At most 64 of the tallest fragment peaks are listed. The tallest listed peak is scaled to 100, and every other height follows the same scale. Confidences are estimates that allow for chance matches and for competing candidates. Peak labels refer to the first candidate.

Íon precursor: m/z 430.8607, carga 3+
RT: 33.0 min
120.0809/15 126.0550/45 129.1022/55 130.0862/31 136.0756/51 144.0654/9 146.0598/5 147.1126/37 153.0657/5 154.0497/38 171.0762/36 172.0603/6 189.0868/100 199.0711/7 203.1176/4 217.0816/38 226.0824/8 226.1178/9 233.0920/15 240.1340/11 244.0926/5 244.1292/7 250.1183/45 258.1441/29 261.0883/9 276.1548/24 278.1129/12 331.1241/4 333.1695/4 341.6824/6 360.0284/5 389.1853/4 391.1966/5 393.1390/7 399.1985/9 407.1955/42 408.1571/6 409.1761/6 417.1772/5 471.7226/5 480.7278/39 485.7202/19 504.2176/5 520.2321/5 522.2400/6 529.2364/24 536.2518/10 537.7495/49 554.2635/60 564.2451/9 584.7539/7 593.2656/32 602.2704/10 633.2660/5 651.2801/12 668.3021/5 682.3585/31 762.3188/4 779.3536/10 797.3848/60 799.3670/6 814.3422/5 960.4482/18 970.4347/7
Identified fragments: 147.1126 is y_1 +K | 276.1548 is y_2 +E | 407.1955 is y_3 +M | 554.2635 is y_4 +F | 682.3585 is y_5 +K | 341.6824 is y_5^2 | 797.3848 is y_6 +D | 399.1985 is y_6^2 | 960.4482 is y_7 +Y | 480.7278 is y_7^2 | 537.7495 is y_8^2 +N | 602.2704 is y_9^2 +E | 217.0816 is b_2 +SE | 331.1241 is b_3 +N | 129.1022 is y_1-H2O | 130.0862 is y_1-NH3 | 258.1441 is y_2-H2O | 389.1853 is y_3-H2O | 536.2518 is y_4-H2O | 333.1695 is y_5-NH3^2 | 471.7226 is y_7-H2O^2 | 529.2364 is y_8-NH3^2 | 593.2656 is y_9-H2O^2 | 199.0711 is b_2-H2O | 189.0868 is a_2 | 226.0824 is int. EN-H2O | 244.0926 is int. EN | 244.1292 is int. DK | 250.1183 is int. NY-CO | 261.0883 is int. ME | 278.1129 is int. NY | 391.1966 is int. DKF | 393.1390 is int. NYD | 408.1571 is int. FME | 522.2400 is int. DKFM | 120.0809 is imm F | 136.0756 is imm Y
Matches: {"SENYDKFMEK": "very high, 99%"}
PTMs: none; Chemical formula: C56H83N13O20S; Calculated monoisotopic mass: 1289.5598 Da; Intensity explained: 75%; Backbone bonds with an ion: 9 of 9; Species: Homo sapiens; Order not shown by the fragments: none

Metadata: In terms of species, the sample is from Homo sapiens. The enzyme used for digestion was trypsin. Note that fragmentation was by HCD.